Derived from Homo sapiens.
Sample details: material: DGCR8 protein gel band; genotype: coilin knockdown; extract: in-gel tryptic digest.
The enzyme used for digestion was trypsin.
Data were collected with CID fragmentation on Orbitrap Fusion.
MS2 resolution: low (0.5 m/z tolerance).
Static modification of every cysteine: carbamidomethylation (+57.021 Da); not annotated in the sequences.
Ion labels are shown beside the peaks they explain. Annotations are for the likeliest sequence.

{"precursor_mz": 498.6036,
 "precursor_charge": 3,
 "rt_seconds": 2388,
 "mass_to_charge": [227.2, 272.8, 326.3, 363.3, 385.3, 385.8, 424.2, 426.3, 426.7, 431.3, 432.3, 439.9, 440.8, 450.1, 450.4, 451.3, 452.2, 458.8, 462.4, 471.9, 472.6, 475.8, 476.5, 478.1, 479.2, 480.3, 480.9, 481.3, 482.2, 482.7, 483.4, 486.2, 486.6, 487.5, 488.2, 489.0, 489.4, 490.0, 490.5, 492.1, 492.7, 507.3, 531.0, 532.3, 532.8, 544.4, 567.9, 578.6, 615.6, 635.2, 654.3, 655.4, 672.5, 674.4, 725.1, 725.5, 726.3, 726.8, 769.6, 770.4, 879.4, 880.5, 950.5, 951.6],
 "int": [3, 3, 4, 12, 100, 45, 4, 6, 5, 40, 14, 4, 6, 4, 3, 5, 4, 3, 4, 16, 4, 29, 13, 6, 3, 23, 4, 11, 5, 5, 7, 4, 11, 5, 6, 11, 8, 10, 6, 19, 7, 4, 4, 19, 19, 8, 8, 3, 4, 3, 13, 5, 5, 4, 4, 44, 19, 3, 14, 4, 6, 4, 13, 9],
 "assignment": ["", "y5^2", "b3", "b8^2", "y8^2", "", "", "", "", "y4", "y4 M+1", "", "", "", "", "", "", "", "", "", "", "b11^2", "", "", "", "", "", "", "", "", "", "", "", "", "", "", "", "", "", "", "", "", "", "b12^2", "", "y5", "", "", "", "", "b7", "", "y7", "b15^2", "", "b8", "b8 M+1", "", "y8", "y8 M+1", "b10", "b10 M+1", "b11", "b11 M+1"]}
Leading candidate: DPLGAEAAPGALGQVK
How sure: 0.90
Alternatives: none in contention
Monoisotopic mass: 1492.7886 Da
Error: +0.3 ppm
Intensity explained: 52%
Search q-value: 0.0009
Protein match: Microprocessor complex subunit DGCR8 (DGCR8, Q8WYQ5)
Protein positions: 409-424
Residues the ladder does not order: D1-L3, G4-A7, G13-V15